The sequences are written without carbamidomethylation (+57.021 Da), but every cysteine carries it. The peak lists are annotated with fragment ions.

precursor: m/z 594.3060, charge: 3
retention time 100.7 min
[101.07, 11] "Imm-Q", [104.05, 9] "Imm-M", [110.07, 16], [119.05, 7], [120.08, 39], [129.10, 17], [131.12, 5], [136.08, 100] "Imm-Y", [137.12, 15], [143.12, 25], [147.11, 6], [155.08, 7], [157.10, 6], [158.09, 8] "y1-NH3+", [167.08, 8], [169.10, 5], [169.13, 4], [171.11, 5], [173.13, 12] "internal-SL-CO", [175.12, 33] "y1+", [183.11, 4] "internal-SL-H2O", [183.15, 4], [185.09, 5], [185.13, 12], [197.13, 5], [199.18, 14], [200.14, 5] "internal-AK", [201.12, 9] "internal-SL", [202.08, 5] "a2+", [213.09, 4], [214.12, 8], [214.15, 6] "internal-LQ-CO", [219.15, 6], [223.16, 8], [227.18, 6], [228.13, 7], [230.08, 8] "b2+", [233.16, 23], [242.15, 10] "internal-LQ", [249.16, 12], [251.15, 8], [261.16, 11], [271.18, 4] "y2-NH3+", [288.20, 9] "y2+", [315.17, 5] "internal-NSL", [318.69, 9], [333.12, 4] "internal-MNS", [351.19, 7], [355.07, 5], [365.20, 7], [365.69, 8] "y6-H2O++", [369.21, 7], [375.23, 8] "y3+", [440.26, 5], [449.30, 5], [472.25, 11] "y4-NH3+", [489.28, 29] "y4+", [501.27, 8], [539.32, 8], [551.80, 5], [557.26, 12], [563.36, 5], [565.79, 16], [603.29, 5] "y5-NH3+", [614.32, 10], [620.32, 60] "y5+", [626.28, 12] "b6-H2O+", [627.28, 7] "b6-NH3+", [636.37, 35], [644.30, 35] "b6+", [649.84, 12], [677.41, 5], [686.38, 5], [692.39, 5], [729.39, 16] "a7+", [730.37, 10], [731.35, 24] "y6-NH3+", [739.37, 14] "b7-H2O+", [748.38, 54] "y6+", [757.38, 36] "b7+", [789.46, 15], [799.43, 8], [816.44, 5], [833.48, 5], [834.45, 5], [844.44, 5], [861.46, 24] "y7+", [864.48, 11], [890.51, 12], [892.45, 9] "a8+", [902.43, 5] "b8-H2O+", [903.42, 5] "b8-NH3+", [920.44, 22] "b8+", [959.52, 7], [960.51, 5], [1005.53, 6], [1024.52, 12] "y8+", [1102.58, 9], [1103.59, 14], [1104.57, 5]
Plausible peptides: {"DNAKNTLYLQMNSLR": 0.80, "ENAKNSLYLQMNSLR": 0.10}
The fragments do not clearly separate these candidates.
Precursor neutral mass: 1779.896 Da

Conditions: Sample from Homo sapiens. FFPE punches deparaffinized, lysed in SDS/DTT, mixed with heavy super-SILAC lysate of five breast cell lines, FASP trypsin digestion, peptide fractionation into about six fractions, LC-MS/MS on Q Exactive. Experimental condition: material: breast tumour tissue (FFPE) spiked with super-SILAC mix. The protein sample was treated with trypsin for digestion. The technique used to fragment the peptides was HCD.